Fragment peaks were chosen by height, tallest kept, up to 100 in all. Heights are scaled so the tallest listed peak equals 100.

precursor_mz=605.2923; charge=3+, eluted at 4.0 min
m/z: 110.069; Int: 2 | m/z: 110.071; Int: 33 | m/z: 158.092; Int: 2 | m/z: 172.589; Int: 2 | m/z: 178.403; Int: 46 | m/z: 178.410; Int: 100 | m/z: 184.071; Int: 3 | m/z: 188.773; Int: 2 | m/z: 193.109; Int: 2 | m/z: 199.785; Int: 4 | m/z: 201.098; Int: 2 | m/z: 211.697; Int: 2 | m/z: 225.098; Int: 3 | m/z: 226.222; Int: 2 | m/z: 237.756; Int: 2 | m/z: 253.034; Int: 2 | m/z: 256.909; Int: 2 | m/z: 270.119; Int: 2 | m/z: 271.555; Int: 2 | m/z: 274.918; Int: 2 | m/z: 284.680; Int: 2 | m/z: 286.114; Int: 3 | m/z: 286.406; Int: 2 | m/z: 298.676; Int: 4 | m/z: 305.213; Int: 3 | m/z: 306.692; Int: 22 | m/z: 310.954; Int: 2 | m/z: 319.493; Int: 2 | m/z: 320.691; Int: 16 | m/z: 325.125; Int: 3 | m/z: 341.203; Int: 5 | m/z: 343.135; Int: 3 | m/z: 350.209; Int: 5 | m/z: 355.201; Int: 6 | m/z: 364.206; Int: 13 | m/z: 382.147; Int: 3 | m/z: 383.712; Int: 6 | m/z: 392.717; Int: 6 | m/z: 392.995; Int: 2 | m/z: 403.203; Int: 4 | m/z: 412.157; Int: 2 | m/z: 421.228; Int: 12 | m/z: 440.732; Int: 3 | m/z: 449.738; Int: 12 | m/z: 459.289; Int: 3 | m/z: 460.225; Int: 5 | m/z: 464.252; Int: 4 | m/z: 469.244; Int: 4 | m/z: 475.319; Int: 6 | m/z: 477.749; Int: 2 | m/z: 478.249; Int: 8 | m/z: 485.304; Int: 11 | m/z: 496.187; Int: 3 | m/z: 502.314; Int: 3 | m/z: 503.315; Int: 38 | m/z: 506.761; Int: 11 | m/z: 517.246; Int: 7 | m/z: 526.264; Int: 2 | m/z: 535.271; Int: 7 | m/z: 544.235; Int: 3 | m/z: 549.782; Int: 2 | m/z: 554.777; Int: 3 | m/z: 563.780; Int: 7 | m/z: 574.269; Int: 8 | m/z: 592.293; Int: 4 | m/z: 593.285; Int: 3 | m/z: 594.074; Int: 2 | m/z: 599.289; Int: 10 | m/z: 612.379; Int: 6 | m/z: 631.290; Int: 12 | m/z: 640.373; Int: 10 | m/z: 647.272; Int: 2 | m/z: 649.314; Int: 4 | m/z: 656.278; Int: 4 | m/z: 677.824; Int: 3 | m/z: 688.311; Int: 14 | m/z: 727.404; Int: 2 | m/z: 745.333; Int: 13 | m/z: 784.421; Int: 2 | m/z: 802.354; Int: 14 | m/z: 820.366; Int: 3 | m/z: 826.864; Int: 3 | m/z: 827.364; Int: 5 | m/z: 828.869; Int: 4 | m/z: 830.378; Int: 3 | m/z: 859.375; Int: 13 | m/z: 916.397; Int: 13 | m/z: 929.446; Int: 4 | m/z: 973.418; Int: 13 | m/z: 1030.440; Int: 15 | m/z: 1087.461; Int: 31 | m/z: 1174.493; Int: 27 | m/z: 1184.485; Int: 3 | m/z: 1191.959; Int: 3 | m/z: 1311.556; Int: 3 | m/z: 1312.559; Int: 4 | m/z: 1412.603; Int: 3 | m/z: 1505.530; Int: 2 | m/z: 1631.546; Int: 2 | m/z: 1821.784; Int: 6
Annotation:
  403.203 y5
  460.225 y6
  517.246 y7
  574.269 y8
  631.290 y9
  688.311 y10
  745.333 y11
  802.354 y12
  859.375 y13
  916.397 y14
  973.418 y15
  1030.440 y16
  1087.461 y17
  544.235 y17²⁺
  1174.493 y18
  1311.556 y19
  656.278 y19²⁺
  1412.603 y20
  503.315 b2
  640.373 b3
  320.691 b3²⁺
  727.404 b4
  364.206 b4²⁺
  784.421 b5
  392.717 b5²⁺
  421.228 b6²⁺
  449.738 b7²⁺
  478.249 b8²⁺
  506.761 b9²⁺
  535.271 b10²⁺
  563.780 b11²⁺
  592.293 b12²⁺
  649.314 b14²⁺
  677.824 b15²⁺
  158.092 y1-NH3
  647.272 y19-H2O²⁺
  485.304 b2-H2O
  355.201 b4-H2O²⁺
  383.712 b5-H2O²⁺
  440.732 b7-H2O²⁺
  469.244 b8-H2O²⁺
  526.264 b10-H2O²⁺
  554.777 b11-H2O²⁺
  475.319 a2
  612.379 a3
  599.289 precursor-H2O³⁺
  225.098 int. HS
  110.071 immonium H
  305.213 cleaved tag
  1312.559 y19+i
Suggested sequence: (tmtpro)-PTHSGGGGGGGGGGGGGGGGR
Chance of being right: 99%
PTMs: a TMTpro tag on the N-terminus
Elemental formula: C64[13C]7H113N27[15N]2O27
Calculated monoisotopic mass: 1812.8536 Da
Share of listed intensity explained: 61%
From protein: Transformer-2 protein homolog alpha (TRA2A, Q13595)
Taxon: Homo sapiens
Observed mass: 1812.855 Da

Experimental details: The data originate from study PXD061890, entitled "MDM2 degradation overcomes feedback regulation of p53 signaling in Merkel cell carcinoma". Sampled organism(s): Homo sapiens. Peptides were produced with trypsin as the protease. The peptide ions were fragmented by HCD; the mass spectrometer was Orbitrap Fusion Lumos.